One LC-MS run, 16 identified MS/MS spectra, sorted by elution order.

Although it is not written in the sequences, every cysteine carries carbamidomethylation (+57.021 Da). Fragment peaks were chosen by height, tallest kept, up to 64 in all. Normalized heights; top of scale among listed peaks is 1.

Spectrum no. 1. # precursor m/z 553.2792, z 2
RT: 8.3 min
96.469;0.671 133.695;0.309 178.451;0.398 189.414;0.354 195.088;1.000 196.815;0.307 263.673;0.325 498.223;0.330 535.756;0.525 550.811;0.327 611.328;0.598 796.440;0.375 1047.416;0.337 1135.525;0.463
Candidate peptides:
* GHDGKPGQPGR (90%)
Protein: Collagen (WBGene00274166, A0A454XYF8)
Organism: Pristionchus pacificus
Assigned peaks: 611.328 y6 | 796.440 y8 | 195.088 b2

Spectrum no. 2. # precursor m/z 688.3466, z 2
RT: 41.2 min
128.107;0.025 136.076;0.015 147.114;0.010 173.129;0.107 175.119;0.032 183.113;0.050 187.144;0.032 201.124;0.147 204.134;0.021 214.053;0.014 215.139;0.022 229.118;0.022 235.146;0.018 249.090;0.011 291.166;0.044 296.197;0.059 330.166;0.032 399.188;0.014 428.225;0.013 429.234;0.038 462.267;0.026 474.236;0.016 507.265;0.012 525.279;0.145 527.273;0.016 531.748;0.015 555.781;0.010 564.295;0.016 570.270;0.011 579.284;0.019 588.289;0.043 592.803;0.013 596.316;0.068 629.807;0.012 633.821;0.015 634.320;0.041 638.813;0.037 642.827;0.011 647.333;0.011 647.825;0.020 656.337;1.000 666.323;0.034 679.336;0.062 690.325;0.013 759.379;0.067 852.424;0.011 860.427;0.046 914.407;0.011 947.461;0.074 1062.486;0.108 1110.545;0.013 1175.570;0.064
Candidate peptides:
* VTLDSTYAPHSGK (99%)
Protein: Vdac-1 (WBGene00091110, A0A2A6BH84)
Organism: Pristionchus pacificus
Assigned peaks: 147.114 y1 | 204.134 y2 | 291.166 y3 | 428.225 y4 | 525.279 y5 | 596.316 y6 | 759.379 y7 | 860.427 y8 | 947.461 y9 | 474.236 y9++ | 1062.486 y10 | 531.748 y10++ | 1175.570 y11 | 588.289 y11++ | 638.813 y12++ | 201.124 b2 | 429.234 b4 | 507.265 y5-H2O | 579.284 y6-NH3 | 629.807 y12-H2O++ | 183.113 b2-H2O | 296.197 b3-H2O | 173.129 a2 | 679.336 precursor-H2O++ | 187.144 int TL-CO | 215.139 int TL | 229.118 int LD | 330.166 int TLD | 136.076 Y immonium

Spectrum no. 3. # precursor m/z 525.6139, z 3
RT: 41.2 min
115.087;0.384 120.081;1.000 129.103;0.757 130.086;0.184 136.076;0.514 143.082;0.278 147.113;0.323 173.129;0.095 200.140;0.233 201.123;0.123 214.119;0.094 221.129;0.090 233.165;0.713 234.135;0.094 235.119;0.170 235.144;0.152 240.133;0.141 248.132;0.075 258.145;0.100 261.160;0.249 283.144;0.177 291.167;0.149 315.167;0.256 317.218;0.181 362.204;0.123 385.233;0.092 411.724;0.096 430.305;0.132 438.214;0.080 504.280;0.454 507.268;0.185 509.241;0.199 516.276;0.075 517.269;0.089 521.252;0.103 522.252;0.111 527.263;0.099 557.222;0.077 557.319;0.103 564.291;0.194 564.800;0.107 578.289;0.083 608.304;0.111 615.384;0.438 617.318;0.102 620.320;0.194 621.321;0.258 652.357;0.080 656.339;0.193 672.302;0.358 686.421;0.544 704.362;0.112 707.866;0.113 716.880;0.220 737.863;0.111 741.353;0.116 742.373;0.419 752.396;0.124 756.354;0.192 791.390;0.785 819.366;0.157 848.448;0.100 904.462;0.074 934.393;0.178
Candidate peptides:
* AAEKVEGGM[+15.9949]AGQLGLK (99%)
Protein: Uncharacterized protein (WBGene00104946, A0A8R1YFW3)
Organism: Pristionchus pacificus
Assigned peaks: 147.113 y1 | 317.218 y3 | 430.305 y4 | 615.384 y6 | 686.421 y7 | 652.357 y13++ | 716.880 y14++ | 752.396 y15++ | 143.082 b2 | 742.373 b8 | 509.241 b11++ | 129.103 y1-H2O | 130.086 y1-NH3 | 707.866 y14-H2O++ | 115.087 a2 | 504.280 precursor-CH4SO+++

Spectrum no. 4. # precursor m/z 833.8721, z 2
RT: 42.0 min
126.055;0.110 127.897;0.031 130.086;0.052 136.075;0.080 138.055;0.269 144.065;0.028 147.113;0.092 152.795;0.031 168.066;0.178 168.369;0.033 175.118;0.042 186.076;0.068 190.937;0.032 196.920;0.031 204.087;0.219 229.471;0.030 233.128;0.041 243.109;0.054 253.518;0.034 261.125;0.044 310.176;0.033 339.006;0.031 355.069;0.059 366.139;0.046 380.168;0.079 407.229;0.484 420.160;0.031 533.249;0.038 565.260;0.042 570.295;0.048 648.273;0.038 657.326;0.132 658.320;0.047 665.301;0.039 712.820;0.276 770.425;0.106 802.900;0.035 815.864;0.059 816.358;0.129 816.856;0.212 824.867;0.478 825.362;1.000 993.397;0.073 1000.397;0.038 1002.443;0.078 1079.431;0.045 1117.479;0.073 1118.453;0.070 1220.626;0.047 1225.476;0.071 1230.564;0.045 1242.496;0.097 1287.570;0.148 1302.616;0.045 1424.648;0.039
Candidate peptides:
* QNHGIDTEDSYPYK (99%)
Protein: Cpl-1 (WBGene00099255, A0A2A6C9T1)
Organism: Pristionchus pacificus
Assigned peaks: 147.113 y1 | 310.176 y2 | 407.229 y3 | 570.295 y4 | 657.326 y5 | 1002.443 y8 | 1117.479 y9 | 1230.564 y10 | 1287.570 y11 | 1424.648 y12 | 712.820 y12++ | 243.109 b2 | 380.168 b3 | 665.301 b6 | 130.086 y1-NH3 | 420.160 b4-NH3 | 533.249 b5-NH3 | 648.273 b6-NH3 | 993.397 b9-NH3 | 1242.496 b11-H2O | 824.867 precursor-H2O++ | 825.362 precursor-NH3++ | 233.128 int YP-CO | 261.125 int YP | 136.075 Y immonium

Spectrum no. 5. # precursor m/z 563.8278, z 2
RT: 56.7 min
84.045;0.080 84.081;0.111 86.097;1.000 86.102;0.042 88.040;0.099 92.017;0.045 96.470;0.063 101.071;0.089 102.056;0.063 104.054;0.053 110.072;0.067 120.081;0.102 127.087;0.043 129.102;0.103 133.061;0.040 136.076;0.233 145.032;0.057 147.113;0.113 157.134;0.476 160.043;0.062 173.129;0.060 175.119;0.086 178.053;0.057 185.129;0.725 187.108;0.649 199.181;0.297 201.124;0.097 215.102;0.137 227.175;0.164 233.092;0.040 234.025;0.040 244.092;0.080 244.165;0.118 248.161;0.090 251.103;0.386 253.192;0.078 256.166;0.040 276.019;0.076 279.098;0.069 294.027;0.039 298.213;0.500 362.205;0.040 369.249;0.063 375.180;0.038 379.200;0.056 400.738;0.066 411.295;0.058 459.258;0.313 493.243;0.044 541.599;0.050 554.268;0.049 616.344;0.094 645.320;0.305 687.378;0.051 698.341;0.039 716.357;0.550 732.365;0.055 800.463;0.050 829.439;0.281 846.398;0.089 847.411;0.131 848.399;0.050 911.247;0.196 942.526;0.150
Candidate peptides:
* AILIAGEPGTGK (99%)
Protein: Peroxisomal ATPase PEX1 (WBGene00118240, A0A8R1UJZ2)
Organism: Pristionchus pacificus
Assigned peaks: 147.113 y1 | 362.205 y4 | 459.258 y5 | 645.320 y7 | 716.357 y8 | 829.439 y9 | 942.526 y10 | 185.129 b2 | 298.213 b3 | 411.295 b4 | 129.102 y1-H2O | 187.108 y2-NH3 | 698.341 y8-H2O | 157.134 a2 | 199.181 int IL-CO | 227.175 int IL | 84.045 E-H2O immonium | 84.081 K-NH3 immonium | 86.097 L/I immonium | 102.056 E immonium

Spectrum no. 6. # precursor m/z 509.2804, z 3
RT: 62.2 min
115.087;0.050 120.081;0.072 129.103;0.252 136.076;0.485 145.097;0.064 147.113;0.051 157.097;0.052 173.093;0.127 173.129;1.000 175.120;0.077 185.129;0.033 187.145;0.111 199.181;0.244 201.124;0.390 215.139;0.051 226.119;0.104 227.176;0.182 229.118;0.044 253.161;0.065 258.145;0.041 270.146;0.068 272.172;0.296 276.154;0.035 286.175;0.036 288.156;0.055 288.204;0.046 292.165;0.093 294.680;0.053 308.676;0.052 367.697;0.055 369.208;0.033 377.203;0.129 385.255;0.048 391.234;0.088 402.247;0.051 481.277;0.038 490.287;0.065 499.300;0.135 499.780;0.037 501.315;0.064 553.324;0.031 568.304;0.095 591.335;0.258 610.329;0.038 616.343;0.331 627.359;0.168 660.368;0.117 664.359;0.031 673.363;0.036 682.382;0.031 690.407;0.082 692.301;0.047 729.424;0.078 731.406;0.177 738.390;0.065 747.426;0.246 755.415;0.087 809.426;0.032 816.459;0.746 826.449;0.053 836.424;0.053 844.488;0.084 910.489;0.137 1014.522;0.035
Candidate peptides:
* LLVGESTAQQNIPR (90%)
Protein: Uncharacterized protein (WBGene00112493, A0A2A6CCT5)
Organism: Pristionchus pacificus
Assigned peaks: 175.120 y1 | 272.172 y2 | 385.255 y3 | 499.300 y4 | 627.359 y5 | 755.415 y6 | 826.449 y7 | 1014.522 y9 | 227.176 b2 | 610.329 y5-NH3 | 738.390 y6-NH3 | 809.426 y7-NH3 | 682.382 b7-H2O | 199.181 a2

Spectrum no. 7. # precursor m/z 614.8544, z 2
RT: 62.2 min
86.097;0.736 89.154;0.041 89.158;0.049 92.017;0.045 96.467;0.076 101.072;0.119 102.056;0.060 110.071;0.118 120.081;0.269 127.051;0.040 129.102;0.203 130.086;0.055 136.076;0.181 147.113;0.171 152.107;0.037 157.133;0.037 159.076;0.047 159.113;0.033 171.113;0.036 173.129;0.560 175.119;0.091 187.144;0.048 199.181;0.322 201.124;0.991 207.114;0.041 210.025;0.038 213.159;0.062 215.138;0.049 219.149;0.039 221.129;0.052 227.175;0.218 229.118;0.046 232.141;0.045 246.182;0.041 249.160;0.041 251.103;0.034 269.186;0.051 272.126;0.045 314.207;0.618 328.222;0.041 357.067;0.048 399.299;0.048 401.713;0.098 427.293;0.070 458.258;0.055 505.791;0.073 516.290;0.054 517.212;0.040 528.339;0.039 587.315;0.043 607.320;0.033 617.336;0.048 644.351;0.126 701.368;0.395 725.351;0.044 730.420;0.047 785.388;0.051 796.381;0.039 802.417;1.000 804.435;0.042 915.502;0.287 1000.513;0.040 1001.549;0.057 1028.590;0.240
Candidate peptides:
* TVLITGGANGLGR (99%)
Protein: Short-chain dehydrogenase/reductase 3 (WBGene00117226, A0A2A6BS95)
Organism: Pristionchus pacificus
Assigned peaks: 175.119 y1 | 232.141 y2 | 516.290 y5 | 644.351 y7 | 701.368 y8 | 802.417 y9 | 401.713 y9++ | 915.502 y10 | 458.258 y10++ | 1028.590 y11 | 201.124 b2 | 314.207 b3 | 427.293 b4 | 528.339 b5 | 785.388 y9-NH3 | 505.791 y11-H2O++ | 173.129 a2 | 399.299 a4 | 159.076 int TG | 171.113 int GL | 187.144 int IT-CO | 199.181 int LI-CO | 213.159 int VL | 215.138 int IT | 227.175 int LI | 328.222 int LIT | 86.097 L/I immonium

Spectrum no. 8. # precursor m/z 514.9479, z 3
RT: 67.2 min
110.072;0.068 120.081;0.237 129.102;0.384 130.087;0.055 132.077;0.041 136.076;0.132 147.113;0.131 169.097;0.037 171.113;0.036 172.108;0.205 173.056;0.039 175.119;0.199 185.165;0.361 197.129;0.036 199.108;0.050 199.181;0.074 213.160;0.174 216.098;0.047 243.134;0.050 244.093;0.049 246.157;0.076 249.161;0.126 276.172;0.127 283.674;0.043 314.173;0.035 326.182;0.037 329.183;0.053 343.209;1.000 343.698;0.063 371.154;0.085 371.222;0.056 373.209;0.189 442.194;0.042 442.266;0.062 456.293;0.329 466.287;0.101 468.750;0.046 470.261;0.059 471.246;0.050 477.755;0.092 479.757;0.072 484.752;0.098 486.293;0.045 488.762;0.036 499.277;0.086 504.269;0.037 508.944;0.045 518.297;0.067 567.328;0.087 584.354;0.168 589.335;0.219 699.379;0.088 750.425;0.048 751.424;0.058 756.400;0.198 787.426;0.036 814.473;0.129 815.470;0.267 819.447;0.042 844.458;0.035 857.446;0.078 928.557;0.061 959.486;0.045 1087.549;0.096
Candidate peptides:
* FKLEAPTGDQLPAR (99%)
Protein: Aconitate hydratase, mitochondrial (WBGene00097679, A0A454XLQ6)
Organism: Pristionchus pacificus
Assigned peaks: 175.119 y1 | 246.157 y2 | 343.209 y3 | 172.108 y3++ | 456.293 y4 | 584.354 y5 | 699.379 y6 | 756.400 y7 | 857.446 y8 | 477.755 y9++ | 276.172 b2 | 518.297 b4 | 589.335 b5 | 343.698 b6++ | 844.458 b8 | 959.486 b9 | 1087.549 b10 | 326.182 y3-NH3 | 567.328 y5-NH3 | 468.750 y9-H2O++ | 504.269 y10-H2O++ | 471.246 b9-H2O++ | 508.944 precursor-H2O+++ | 169.097 int AP | 171.113 int PT-CO | 173.056 int GD | 199.108 int PT | 216.098 int DQ-CO | 243.134 int LE | 244.093 int DQ | 314.173 int LEA | 371.154 int PTGD | 442.266 int KLEA | 120.081 F immonium

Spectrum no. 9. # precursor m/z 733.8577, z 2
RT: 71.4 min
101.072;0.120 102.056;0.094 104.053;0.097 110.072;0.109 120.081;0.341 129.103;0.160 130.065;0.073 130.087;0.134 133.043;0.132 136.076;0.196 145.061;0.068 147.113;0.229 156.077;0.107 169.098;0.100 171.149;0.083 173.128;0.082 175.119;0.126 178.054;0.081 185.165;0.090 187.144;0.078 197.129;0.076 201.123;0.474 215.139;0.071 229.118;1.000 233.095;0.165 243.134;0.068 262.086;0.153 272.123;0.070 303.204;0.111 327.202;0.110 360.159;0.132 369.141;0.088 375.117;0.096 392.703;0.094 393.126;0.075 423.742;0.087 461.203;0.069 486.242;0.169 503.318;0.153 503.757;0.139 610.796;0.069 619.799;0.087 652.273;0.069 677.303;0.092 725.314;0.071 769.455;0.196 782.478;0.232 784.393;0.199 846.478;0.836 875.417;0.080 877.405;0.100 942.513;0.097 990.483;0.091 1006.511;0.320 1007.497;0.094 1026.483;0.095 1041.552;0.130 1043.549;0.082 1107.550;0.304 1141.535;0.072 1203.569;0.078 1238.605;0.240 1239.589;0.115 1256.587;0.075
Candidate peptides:
* VEMTCPM[+15.9949]VSLGVK (99%)
Assigned peaks: 147.113 y1 | 303.204 y3 | 503.318 y5 | 846.478 y8 | 423.742 y8++ | 1006.511 y9 | 503.757 y9++ | 1107.550 y10 | 1238.605 y11 | 619.799 y11++ | 229.118 b2 | 360.159 b3 | 461.203 b4 | 129.103 y1-H2O | 130.087 y1-NH3 | 782.478 y8-CH4SO | 942.513 y9-CH4SO | 610.796 y11-H2O++ | 201.123 a2 | 233.095 int MT | 262.086 int TC | 375.117 int MTC-H2O | 393.126 int MTC | 102.056 E immonium | 104.053 M immonium | 133.043 C(cam) immonium

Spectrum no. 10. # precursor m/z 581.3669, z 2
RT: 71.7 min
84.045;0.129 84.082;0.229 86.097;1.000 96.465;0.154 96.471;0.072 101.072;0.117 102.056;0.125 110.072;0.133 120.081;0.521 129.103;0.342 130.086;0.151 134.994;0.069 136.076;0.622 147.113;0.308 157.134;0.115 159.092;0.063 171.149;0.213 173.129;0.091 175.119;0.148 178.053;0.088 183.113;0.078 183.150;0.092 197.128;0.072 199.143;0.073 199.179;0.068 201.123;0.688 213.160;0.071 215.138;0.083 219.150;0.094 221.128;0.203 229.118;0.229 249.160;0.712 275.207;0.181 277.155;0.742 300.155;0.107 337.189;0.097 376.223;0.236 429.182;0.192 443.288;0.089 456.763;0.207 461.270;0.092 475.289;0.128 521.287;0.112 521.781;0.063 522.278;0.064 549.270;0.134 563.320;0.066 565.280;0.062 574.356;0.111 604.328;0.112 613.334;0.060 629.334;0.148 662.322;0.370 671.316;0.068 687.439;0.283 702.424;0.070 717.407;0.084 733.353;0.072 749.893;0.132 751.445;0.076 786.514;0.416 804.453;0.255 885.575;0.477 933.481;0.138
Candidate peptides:
* YLVVLLADKK (99%)
Protein: Uncharacterized protein (WBGene00281833, A0A2A6BGX4)
Organism: Pristionchus pacificus
Assigned peaks: 147.113 y1 | 275.207 y2 | 461.270 y4 | 574.356 y5 | 687.439 y6 | 786.514 y7 | 885.575 y8 | 443.288 y8++ | 277.155 b2 | 376.223 b3 | 475.289 b4 | 129.103 y1-H2O | 130.086 y1-NH3 | 249.160 a2 | 171.149 int VV-CO | 199.143 int VV | 213.160 int LV | 300.155 int LAD | 84.082 K-NH3 immonium | 86.097 L/I immonium | 136.076 Y immonium

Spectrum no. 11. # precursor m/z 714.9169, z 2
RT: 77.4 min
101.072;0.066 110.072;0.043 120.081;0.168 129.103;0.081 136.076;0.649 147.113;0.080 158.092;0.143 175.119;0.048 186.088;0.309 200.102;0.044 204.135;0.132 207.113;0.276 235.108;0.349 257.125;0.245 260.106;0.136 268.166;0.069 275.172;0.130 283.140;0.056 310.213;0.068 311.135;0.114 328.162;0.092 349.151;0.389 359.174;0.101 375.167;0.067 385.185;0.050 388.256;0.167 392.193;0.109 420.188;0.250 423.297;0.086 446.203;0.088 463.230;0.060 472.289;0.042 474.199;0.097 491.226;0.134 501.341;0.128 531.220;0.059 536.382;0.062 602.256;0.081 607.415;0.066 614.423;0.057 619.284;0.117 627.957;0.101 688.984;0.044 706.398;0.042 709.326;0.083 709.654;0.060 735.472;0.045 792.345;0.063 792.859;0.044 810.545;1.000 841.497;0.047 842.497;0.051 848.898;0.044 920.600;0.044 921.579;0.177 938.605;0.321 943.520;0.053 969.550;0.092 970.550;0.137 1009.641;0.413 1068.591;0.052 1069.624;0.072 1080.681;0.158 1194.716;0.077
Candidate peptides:
* YANAAQPVIILAGK (99%)
Protein: Cytoplasmic aconitate hydratase (WBGene00108253, A0A2A6D1A6)
Organism: Pristionchus pacificus
Assigned peaks: 147.113 y1 | 204.135 y2 | 275.172 y3 | 388.256 y4 | 501.341 y5 | 614.423 y6 | 810.545 y8 | 938.605 y9 | 1009.641 y10 | 1080.681 y11 | 1194.716 y12 | 235.108 b2 | 349.151 b3 | 420.188 b4 | 491.226 b5 | 619.284 b6 | 129.103 y1-H2O | 921.579 y9-NH3 | 474.199 b5-NH3 | 602.256 b6-NH3 | 207.113 a2 | 392.193 a4 | 463.230 a5 | 706.398 precursor-NH3++ | 158.092 int AN-CO | 186.088 int AN | 200.102 int AQ | 257.125 int ANA | 310.213 int PVI | 328.162 int ANAA | 385.185 int NAAQ | 423.297 int PVII | 536.382 int PVIIL | 607.415 int PVIILA | 101.072 Q immonium | 136.076 Y immonium

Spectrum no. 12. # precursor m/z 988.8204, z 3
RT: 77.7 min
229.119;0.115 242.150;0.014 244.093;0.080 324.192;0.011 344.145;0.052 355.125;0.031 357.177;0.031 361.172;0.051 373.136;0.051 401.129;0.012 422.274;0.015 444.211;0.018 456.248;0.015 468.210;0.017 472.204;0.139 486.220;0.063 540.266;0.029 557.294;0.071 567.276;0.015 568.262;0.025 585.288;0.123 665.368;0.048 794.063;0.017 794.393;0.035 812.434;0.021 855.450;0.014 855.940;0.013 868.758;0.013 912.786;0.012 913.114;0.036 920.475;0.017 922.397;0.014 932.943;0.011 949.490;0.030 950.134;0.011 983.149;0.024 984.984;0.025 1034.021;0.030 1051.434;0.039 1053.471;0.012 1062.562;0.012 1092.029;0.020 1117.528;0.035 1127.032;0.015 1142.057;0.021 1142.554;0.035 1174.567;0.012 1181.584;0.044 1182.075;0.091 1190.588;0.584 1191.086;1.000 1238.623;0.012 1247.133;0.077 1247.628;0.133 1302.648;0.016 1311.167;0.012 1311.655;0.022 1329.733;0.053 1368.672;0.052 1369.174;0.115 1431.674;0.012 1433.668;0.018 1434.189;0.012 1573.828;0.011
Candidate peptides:
* VEDQLPTDVEEHNEPGLLHFNEFKK (99%)
Protein: Basement membrane-specific heparan sulfate proteoglycan core protein (WBGene00099475, A0A8R1YA67)
Organism: Pristionchus pacificus
Assigned peaks: 422.274 y3 | 665.368 y5 | 812.434 y6 | 949.490 y7 | 1062.562 y8 | 1329.733 y11 | 855.450 y14++ | 1034.021 y17++ | 1142.057 y19++ | 1190.588 y20++ | 1247.133 y21++ | 1311.167 y22++ | 1368.672 y23++ | 912.786 y23+++ | 229.119 b2 | 344.145 b3 | 472.204 b4 | 585.288 b5 | 1181.584 y20-H2O++ | 1182.075 y20-NH3++ | 1238.623 y21-NH3++ | 1302.648 y22-NH3++ | 567.276 b5-H2O | 568.262 b5-NH3 | 444.211 a4 | 557.294 a5 | 983.149 precursor-NH3+++ | 242.150 int QL | 244.093 int DQ | 355.125 int EDQ-H2O | 357.177 int DQL | 373.136 int EDQ | 486.220 int EDQL | 913.114 y23+++ isotope | 1142.554 y19++ isotope | 1191.086 y20++ isotope | 1247.628 y21++ isotope | 1369.174 y23++ isotope

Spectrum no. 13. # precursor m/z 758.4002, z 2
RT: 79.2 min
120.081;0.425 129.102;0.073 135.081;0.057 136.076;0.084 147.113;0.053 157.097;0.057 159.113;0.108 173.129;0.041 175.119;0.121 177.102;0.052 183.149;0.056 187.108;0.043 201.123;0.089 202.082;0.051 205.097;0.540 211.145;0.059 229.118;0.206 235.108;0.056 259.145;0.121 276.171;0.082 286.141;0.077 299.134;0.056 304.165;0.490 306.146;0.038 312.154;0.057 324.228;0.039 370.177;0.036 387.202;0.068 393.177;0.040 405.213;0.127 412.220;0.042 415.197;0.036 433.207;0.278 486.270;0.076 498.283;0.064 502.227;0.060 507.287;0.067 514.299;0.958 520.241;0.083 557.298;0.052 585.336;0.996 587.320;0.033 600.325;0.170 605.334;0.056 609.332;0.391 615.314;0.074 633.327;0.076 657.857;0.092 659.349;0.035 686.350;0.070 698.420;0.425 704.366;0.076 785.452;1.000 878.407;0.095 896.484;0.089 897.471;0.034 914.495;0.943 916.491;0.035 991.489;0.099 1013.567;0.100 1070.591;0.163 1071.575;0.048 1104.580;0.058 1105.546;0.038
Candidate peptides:
* SNPLLINAMETANK (90%)
Protein: MICOS complex subunit MIC60 (WBGene00099172, A0A8R1U8J0)
Organism: Pristionchus pacificus
Assigned peaks: 147.113 y1 | 878.407 y8 | 991.489 y9 | 1104.580 y10 | 609.332 y11++ | 657.857 y12++ | 202.082 b2 | 299.134 b3 | 412.220 b4 | 129.102 y1-H2O | 600.325 y11-H2O++

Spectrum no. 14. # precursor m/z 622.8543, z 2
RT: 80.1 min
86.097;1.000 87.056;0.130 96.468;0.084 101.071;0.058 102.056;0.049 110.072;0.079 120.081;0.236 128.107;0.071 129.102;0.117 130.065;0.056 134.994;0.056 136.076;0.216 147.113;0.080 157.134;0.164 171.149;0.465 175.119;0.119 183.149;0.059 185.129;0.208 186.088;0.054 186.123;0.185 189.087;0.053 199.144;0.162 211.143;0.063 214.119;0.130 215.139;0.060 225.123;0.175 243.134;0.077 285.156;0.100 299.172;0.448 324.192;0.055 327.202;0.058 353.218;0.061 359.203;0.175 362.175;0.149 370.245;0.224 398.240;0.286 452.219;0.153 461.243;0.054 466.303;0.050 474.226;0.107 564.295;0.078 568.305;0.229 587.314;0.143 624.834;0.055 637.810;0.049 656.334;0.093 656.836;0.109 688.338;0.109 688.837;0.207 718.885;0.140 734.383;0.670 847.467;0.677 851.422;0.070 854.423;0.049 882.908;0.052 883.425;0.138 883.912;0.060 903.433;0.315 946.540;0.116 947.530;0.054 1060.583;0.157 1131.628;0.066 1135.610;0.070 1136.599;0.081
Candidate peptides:
* IANVIFIDSPR (99%)
Assigned peaks: 175.119 y1 | 359.203 y3 | 474.226 y4 | 587.314 y5 | 734.383 y6 | 847.467 y7 | 946.540 y8 | 1060.583 y9 | 185.129 b2 | 299.172 b3 | 398.240 b4 | 285.156 y5-H2O++ | 157.134 a2 | 370.245 a4 | 186.088 int AN | 186.123 int NV-CO | 214.119 int NV | 327.202 int NVI | 86.097 L/I immonium | 87.056 N immonium | 120.081 F immonium

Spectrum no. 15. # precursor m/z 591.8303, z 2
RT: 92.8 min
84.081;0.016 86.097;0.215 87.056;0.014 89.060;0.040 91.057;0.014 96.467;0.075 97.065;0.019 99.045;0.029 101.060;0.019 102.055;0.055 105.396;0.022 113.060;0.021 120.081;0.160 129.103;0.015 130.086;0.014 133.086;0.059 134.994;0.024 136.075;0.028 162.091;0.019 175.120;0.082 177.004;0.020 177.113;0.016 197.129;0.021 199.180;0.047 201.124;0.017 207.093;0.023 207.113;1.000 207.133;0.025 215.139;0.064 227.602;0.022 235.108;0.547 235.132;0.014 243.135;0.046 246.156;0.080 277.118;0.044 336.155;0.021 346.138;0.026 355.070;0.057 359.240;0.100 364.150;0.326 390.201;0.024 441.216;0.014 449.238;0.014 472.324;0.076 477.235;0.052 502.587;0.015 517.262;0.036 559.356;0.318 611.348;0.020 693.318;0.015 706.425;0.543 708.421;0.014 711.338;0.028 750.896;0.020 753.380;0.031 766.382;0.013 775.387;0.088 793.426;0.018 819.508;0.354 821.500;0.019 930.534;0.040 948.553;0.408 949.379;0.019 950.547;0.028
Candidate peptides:
* SFELFSLLAR (99%)
Protein: 26S proteasome non-ATPase regulatory subunit 5 (WBGene00109423, A0A2A6D3J4)
Organism: Pristionchus pacificus
Assigned peaks: 175.120 y1 | 246.156 y2 | 359.240 y3 | 472.324 y4 | 559.356 y5 | 706.425 y6 | 819.508 y7 | 948.553 y8 | 235.108 b2 | 364.150 b3 | 477.235 b4 | 711.338 b6 | 930.534 y8-H2O | 346.138 b3-H2O | 693.318 b6-H2O | 207.113 a2 | 336.155 a3 | 449.238 a4 | 201.124 int SL | 215.139 int EL-CO | 243.135 int EL | 277.118 int FE | 390.201 int FEL | 86.097 L/I immonium | 102.055 E immonium | 120.081 F immonium

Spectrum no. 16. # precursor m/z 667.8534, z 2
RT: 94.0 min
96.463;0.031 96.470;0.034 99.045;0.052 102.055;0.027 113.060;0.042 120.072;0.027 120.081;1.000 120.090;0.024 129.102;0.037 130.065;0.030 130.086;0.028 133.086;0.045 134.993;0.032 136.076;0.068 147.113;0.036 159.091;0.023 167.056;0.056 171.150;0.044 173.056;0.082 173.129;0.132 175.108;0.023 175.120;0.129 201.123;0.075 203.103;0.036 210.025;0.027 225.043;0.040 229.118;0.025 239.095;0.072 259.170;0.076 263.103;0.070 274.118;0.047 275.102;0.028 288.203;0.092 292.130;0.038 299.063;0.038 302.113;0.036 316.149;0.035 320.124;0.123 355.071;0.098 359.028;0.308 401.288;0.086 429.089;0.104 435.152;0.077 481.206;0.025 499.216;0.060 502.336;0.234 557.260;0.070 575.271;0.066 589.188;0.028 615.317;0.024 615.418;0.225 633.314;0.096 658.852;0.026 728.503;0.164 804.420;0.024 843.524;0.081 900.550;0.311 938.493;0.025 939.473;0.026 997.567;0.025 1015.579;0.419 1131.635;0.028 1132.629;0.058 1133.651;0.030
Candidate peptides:
* DGFDGDLLTLLR (99%)
Protein: DNA ligase (WBGene00101452, A0A2A6BZ89)
Organism: Pristionchus pacificus
Assigned peaks: 175.120 y1 | 288.203 y2 | 401.288 y3 | 502.336 y4 | 615.418 y5 | 728.503 y6 | 843.524 y7 | 900.550 y8 | 1015.579 y9 | 173.056 b2 | 320.124 b3 | 435.152 b4 | 997.567 y9-H2O | 302.113 b3-H2O | 589.188 b6-H2O | 292.130 a3 | 658.852 precursor-H2O++ | 201.123 int DL-CO | 229.118 int DL | 263.103 int FD | 120.081 F immonium

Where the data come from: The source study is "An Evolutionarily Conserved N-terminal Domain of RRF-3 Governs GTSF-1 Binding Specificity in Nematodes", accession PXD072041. Organisms in this study: Caenorhabditis briggsae and Pristionchus pacificus. Sample details: material: whole animals (gravid adults); genotype: wild type; treatment: IgG control (rabbit IgG); time: adult; extract: immunoprecipitation. Proteolytic enzyme: trypsin. These are HCD spectra acquired on Q Exactive Plus.